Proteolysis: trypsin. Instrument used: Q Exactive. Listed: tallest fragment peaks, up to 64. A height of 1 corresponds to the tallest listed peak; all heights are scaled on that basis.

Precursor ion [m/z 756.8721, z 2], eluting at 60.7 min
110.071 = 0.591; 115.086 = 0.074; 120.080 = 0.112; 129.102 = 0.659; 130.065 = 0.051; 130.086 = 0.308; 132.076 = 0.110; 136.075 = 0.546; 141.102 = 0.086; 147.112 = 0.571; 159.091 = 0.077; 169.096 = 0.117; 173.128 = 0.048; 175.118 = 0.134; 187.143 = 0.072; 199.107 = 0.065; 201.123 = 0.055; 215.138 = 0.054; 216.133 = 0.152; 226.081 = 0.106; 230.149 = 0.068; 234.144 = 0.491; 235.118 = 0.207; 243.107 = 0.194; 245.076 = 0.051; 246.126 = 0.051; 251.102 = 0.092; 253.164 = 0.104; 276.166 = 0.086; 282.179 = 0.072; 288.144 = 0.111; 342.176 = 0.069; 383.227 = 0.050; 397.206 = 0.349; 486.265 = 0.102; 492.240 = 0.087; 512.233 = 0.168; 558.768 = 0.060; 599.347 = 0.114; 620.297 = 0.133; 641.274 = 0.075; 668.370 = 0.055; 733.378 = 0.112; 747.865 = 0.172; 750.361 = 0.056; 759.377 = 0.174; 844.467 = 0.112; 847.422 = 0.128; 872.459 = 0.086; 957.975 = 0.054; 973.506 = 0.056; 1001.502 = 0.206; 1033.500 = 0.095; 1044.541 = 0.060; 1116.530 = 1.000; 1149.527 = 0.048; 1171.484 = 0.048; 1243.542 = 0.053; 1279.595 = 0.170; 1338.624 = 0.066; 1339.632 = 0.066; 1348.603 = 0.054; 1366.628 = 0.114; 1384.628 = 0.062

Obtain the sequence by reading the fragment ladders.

A neutral mass of 1511.730 Da follows from the precursor at m/z 756.8721 with charge 2+.

y ladder as read from the C-terminus, with water plus a proton (19.018) as the base:
y1 147.112: +128.094 = K
y2 234.144: +87.032 = S
y3 397.206: +163.062 = Y
y4 512.233: +115.027 = D
y5 641.274: +129.041 = E
y? 1243.542: +602.268 = residues not identified by this step
Delta mass, final y ion to intact peptide (MH+): 269.19 = a mass that would fit L/I + R

b series from the N-terminal end, starting value H+ (1.007):
b? 486.265: +485.258 = residues not identified by this step
b? 599.347: +113.082 = L/I
b? 759.377: +160.030 = C(+57.02)
b? 872.459: +113.082 = L/I
b? 1001.502: +129.043 = E
b? 1116.530: +115.028 = D
b? 1279.595: +163.065 = Y
b? 1366.628: +87.033 = S
MH+ less water exceeds the last b ion by 128.10, corresponding to K

The complement of y 1243.542 lies 216.06 from b 486.265: a mass that would fit D + T, or E + S

Combined: <gap 269.19><gap 216.06>LC[Carbamidomethyl]LEDYSK. These steps give only the mass of each gap. Read L as L or I.

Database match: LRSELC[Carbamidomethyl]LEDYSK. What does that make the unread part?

- LR: calculated 269.185, observed 269.19
- SE: calculated 216.075, observed 216.06
Calculated mass 1511.729 Da; observed 1511.730 Da.

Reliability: 99%
Peak assignments: 129.102 (y1-H2O), 130.086 (y1-NH3), 136.075 (imm Y), 147.112 (y1), 216.133 (y2-H2O), 234.144 (y2), 245.076 (internal ED), 251.102 (internal YS), 253.164 (b2-NH3), 397.206 (y3), 486.265 (b4), 512.233 (y4), 558.768 (b9++), 599.347 (b5), 641.274 (y5), 747.865 (prec-H2O++), 759.377 (b6), 844.467 (a7), 872.459 (b7), 973.506 (a8), 1001.502 (b8), 1116.530 (b9), 1243.542 (y10), 1279.595 (b10), 1338.624 (a11), 1339.632 (a11 iso1), 1348.603 (b11-H2O), 1366.628 (b11)
Probably mixed in: HPALTKPENEDWNLQSETR/3 at m/z 755.70, with 175.118 (y1), 235.118 (b2), 276.166 (y2), 492.240 (y4), 620.297 (y5), 733.378 (y6), 847.422 (y7), 1033.500 (y8)